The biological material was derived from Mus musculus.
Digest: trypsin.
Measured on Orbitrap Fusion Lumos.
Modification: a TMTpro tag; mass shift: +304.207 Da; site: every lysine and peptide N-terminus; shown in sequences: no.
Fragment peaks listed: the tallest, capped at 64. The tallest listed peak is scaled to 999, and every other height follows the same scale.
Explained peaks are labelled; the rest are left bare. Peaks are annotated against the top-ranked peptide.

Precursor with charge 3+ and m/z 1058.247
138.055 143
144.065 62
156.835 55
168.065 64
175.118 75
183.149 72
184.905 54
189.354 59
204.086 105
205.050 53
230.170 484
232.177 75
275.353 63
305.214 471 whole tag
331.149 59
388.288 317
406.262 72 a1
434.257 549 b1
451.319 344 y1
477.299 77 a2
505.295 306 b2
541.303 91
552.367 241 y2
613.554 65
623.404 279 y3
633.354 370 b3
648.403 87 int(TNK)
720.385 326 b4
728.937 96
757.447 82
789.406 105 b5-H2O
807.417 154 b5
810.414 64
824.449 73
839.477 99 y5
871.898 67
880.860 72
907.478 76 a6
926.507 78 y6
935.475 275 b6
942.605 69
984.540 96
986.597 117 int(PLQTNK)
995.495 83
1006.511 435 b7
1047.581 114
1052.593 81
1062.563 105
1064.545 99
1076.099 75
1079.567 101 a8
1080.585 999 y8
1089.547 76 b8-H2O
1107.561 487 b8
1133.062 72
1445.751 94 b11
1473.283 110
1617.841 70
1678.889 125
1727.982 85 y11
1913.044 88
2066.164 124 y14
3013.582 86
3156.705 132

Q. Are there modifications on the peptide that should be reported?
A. No modification to report.

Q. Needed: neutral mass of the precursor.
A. The value is 3171.719 Da, the product of (m/z − 1.00728) and 3.

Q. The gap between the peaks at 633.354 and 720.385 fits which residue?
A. It works out to 87.031, which fits serine (S) (residue mass 87.032).

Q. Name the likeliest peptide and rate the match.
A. EAQSSQATPLQTNKPGSSEATK [near certain, 99%]

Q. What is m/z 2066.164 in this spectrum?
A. The peak at m/z 2066.164 is the ion y14, which here means the last 14 residues (PLQTNKPGSSEATK), charge 1+.